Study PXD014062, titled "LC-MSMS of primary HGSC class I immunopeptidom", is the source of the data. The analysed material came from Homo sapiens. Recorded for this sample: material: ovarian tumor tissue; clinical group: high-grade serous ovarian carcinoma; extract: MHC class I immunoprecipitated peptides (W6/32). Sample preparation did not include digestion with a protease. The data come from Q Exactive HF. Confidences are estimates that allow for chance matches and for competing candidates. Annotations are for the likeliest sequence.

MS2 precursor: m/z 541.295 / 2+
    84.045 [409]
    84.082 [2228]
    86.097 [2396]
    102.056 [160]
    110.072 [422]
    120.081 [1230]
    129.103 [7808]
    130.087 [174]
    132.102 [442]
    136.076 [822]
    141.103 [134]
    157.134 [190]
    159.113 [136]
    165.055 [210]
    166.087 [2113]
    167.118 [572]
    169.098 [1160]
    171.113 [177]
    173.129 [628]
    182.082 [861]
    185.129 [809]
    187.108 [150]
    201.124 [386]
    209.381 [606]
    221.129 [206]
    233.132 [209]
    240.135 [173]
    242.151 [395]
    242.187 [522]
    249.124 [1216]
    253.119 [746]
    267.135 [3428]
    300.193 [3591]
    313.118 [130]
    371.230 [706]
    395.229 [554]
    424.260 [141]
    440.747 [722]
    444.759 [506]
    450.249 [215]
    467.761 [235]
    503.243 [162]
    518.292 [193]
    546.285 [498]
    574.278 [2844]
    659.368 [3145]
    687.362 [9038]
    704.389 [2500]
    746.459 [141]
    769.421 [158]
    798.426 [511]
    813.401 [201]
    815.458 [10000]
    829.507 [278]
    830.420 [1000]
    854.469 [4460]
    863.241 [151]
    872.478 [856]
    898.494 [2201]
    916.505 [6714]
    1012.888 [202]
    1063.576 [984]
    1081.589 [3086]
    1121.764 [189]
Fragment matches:
84.045 → imm. Q-NH3
84.082 → imm. K-NH3
86.097 → imm. L/I
120.081 → imm. F
157.134 → int(AL-CO)
166.087 → y(1)
185.129 → int(AL)
242.187 → int(LK)
249.124 → y(2)-H2O
267.135 → y(2)
395.229 → y(3)
503.243 → b(4)
546.285 → a(5)
574.278 → b(5)
659.368 → a(6)
687.362 → b(6)
798.426 → b(7)-NH3
815.458 → b(7)
898.494 → b(8)-H2O
916.505 → b(8)
1081.589 → prec
Best candidate: RMQSALKTF
Probability: 0.99
Other candidates: n/a
Chemical formula: C47H80N14O13S; Share of listed intensity explained: 61%; Bond coverage: 5 of 8; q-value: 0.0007; Protein match: Regulator of nonsense transcripts 1 (UPF1, Q92900); Residues: 433-441; Species: Homo sapiens